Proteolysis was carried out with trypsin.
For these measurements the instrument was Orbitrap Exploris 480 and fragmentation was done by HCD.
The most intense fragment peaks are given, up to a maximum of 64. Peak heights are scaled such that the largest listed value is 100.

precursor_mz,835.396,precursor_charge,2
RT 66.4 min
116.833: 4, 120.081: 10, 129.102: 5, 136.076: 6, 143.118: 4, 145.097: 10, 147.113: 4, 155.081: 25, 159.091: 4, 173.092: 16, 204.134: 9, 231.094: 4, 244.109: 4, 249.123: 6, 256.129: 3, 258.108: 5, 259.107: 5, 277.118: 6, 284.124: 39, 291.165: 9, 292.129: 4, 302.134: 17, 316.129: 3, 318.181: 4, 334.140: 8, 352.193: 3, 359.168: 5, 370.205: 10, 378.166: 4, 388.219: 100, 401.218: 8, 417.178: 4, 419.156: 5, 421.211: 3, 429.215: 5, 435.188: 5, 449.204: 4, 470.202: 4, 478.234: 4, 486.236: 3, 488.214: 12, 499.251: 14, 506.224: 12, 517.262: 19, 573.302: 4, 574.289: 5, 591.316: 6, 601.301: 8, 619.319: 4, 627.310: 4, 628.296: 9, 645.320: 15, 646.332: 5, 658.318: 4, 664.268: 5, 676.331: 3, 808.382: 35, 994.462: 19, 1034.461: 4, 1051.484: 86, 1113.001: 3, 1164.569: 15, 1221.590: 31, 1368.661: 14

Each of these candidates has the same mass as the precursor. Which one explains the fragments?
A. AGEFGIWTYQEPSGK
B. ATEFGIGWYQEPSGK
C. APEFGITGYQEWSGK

It is B, ATEFGIGWYQEPSGK. Match counts for b and y ions: 8 for A, 17 for B and 4 for C.

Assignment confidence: firm
Peak identities: {"y1": 147.113, "y2": 204.134, "y3": 291.165, "y4": 388.219, "y5": 517.262, "y6": 645.320, "y7": 808.382, "y8": 994.462, "y9": 1051.484, "y10": 1164.569, "y11": 1221.590, "y12": 1368.661, "b2": 173.092, "b3": 302.134, "b4": 449.204, "b5": 506.224, "b7": 676.331, "y1-H2O": 129.102, "y4-H2O": 370.205, "y5-H2O": 499.251, "y6-H2O": 627.310, "y6-NH3": 628.296, "y9-NH3": 1034.461, "b2-H2O": 155.081, "b3-H2O": 284.124, "b5-H2O": 488.214, "b6-H2O": 601.301, "b7-H2O": 658.318, "a2": 145.097, "a4": 421.211, "internal GW": 244.109, "internal EF-CO": 249.123, "internal QE": 258.108, "internal EF-H2O": 259.107, "internal EF": 277.118, "internal YQ": 292.129, "internal EFG-H2O": 316.129, "internal FGI": 318.181, "internal EFG": 334.140, "internal TEF": 378.166, "internal TEFG": 435.188, "F immonium": 120.081, "Y immonium": 136.076, "W immonium": 159.091}